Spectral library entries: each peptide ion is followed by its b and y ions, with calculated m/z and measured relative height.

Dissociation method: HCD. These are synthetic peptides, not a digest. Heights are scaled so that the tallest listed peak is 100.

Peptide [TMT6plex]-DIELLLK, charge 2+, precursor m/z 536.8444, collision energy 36
147.113 29 y1+
260.197 18 y2+
345.197 5 b1+
373.281 2 y3+
458.281 8 b2+
486.365 2 y4+
587.324 62 b3+
700.408 100 b4+
813.492 65 b5+
926.576 8 b6+

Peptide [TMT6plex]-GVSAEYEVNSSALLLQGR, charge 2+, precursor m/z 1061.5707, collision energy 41
175.119 39 y1+
232.140 15 y2+
287.192 97 b1+
360.199 16 y3+
386.260 54 b2+
473.292 72 b3+
544.329 45 b4+
586.367 8 y5+
673.372 100 b5+
699.451 10 y6+
770.488 9 y7+
836.435 39 b6+
857.520 13 y8+
944.552 12 y9+
965.478 91 b7+
1058.595 14 y10+
1064.546 28 b8+
1157.664 17 y11+
1178.589 7 b9+
1449.770 11 y13+

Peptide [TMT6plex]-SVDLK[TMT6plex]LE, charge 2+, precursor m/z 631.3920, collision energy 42
317.202 32 b1+
416.271 15 b2+
501.323 26 b5++
531.298 100 b3+
557.865 7 b6++
618.402 21 y3+
644.382 24 b4+
731.486 40 y4+
846.513 24 y5+
945.582 10 y6+

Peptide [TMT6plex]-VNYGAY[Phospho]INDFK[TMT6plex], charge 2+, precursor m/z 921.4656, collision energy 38
329.239 51 b1+
376.276 44 y1+
443.282 56 b2+
523.344 100 y2+
606.345 24 b3+
638.371 14 y3+
663.366 22 b4+
734.403 25 b5+
752.414 23 y4+
865.498 11 y5+
977.433 13 b6+
1090.517 6 b7+
1108.528 4 y6+
1179.565 2 y7+
1204.560 3 b8+
1236.586 8 y8+
1319.587 13 b9+
1399.650 5 y9+
1466.656 2 b10+
1513.693 5 y10+

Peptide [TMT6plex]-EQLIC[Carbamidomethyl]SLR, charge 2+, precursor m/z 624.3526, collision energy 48
175.119 67 y1+
288.203 10 y2+
359.213 51 b1+
375.235 9 y3+
487.271 100 b2+
535.266 5 y4+
600.355 52 b3+
648.350 3 y5+
713.440 11 b4+
761.434 2 y6+
873.470 3 b5+
889.492 3 y7+

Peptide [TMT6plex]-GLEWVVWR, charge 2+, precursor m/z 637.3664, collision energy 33
175.119 100 y1+
287.192 11 b1+
361.198 13 y2+
400.276 20 b2+
460.267 11 y3+
529.318 53 b3+
559.335 11 y4+
715.398 59 b4+
745.414 41 y5+
814.466 99 b5+
874.457 21 y6+
913.534 94 b6+
987.541 9 y7+
1099.614 21 b7+

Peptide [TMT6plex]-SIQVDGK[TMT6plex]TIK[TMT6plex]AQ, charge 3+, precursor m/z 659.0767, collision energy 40
147.076 18 y1+
218.114 3 y2+
317.202 63 b1+
430.286 39 b2+
558.345 52 b3+
573.884 7 y6++
575.371 31 y3+
593.863 15 b7++
602.395 100 y7++
644.387 18 b8++
657.413 19 b4+
659.908 15 y8++
688.456 11 y4+
700.929 14 b9++
709.443 20 y9++
772.440 75 b5+
789.503 17 y5+
830.014 5 y11++

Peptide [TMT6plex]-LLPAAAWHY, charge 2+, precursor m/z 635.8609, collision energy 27
319.140 55 y2+
324.150 4 y5++
343.254 6 b1+
456.338 18 b2+
505.219 10 y3+
545.324 64 b8++
576.257 3 y4+
624.428 5 b4+
647.294 2 y5+
695.465 16 b5+
766.502 68 b6+
815.383 8 y7+
928.468 4 y8+
952.582 100 b7+

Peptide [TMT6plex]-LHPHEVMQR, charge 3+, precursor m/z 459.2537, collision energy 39
175.119 26 y1+
240.660 6 b2++
289.187 2 b3++
303.178 5 y2+
343.254 99 b1+
357.716 11 b4++
400.198 42 y6++
422.237 21 b5++
434.218 17 y3+
448.724 12 y7++
471.772 8 b6++
480.313 100 b2+
517.253 1 y8++
533.286 47 y4+
577.366 2 b3+
662.329 82 y5+
799.388 26 y6+
896.441 10 y7+

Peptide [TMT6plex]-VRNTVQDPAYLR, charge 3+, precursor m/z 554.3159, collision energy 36
175.119 24 y1+
243.174 5 b2++
288.203 3 y2+
300.195 4 b3++
310.182 5 y5++
350.719 5 b4++
400.253 4 b5++
451.266 4 y3+
464.282 9 b6++
521.796 100 b7++
522.303 57 y4+
570.322 8 b8++
605.841 26 b9++
619.356 98 y5+
687.372 10 b10++
700.430 1 b4+
734.383 6 y6+
743.914 3 b11++
799.499 2 b5+
862.442 9 y7+
927.557 1 b6+
961.510 2 y8+
1042.584 4 b7+
1062.558 1 y9+
1176.601 1 y10+
1210.674 3 b9+

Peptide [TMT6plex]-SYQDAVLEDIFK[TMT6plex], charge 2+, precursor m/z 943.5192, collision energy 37
317.202 36 b1+
376.276 49 y1+
480.266 22 b2+
497.295 4 y6++
523.344 43 y2+
608.324 22 b3+
636.428 54 y3+
723.351 100 b4+
751.455 22 y4+
794.388 53 b5+
880.498 18 y5+
893.457 48 b6+
993.582 26 y6+
1006.541 19 b7+
1092.650 9 y7+
1135.583 10 b8+
1163.687 20 y8+
1250.610 39 b9+
1278.714 7 y9+
1363.694 8 b10+
1406.773 3 y10+
1510.763 3 b11+
1569.836 3 y11+

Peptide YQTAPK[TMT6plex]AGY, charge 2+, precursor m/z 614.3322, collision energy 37
182.081 3 y1+
239.103 2 y2+
292.129 26 b2+
310.140 1 y3+
382.729 9 y5++
393.177 8 b3+
523.795 3 b8++
667.398 11 y4+
764.450 100 y5+
835.488 21 y6+
918.525 1 b6+
936.535 31 y7+

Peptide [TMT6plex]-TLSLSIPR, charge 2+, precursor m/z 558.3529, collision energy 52
175.119 57 y1+
272.172 62 y2+
331.218 54 b1+
385.256 6 y3+
444.302 43 b2+
472.288 8 y4+
531.334 100 b3+
585.372 4 y5+
644.418 26 b4+
672.404 5 y6+
731.450 14 b5+
785.488 3 y7+